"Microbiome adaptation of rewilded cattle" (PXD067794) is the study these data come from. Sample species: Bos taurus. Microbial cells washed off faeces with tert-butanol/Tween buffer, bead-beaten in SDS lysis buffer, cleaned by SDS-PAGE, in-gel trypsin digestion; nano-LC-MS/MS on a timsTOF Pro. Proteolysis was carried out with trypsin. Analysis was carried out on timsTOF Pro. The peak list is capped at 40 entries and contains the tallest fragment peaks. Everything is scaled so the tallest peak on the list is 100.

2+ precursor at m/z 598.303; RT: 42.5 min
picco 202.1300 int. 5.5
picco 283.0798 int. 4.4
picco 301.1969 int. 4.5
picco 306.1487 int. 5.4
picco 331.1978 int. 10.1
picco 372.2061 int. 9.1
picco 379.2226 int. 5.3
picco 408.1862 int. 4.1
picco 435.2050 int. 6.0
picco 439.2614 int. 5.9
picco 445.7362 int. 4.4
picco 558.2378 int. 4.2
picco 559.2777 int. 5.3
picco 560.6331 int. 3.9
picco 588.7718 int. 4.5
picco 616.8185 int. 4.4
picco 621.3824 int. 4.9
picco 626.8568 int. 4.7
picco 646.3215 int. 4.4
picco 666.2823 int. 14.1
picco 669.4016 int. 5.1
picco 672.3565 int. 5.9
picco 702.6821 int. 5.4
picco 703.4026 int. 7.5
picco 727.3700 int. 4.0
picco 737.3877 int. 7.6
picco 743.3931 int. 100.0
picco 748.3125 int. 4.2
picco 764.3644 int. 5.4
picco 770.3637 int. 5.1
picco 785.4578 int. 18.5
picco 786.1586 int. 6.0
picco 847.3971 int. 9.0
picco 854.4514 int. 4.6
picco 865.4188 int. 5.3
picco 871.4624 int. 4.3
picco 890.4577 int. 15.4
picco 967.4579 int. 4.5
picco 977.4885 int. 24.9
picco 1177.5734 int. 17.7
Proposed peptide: AFSFPSEVPSK
P(correct): 0.90
Calculated mass: 1194.5921 Da
Intensity explained: 50%
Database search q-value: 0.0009
Order not fixed by the main ion series: A1-F2, P5-V8, P9-K11
Explained peaks:
m/z 331.1978: y3
m/z 743.3931: y7
m/z 372.2061: y7^2
m/z 890.4577: y8
m/z 445.7362: y8^2
m/z 977.4885: y9
m/z 306.1487: b3
m/z 865.4188: b8
m/z 435.2050: b4-18
m/z 847.3971: b8-18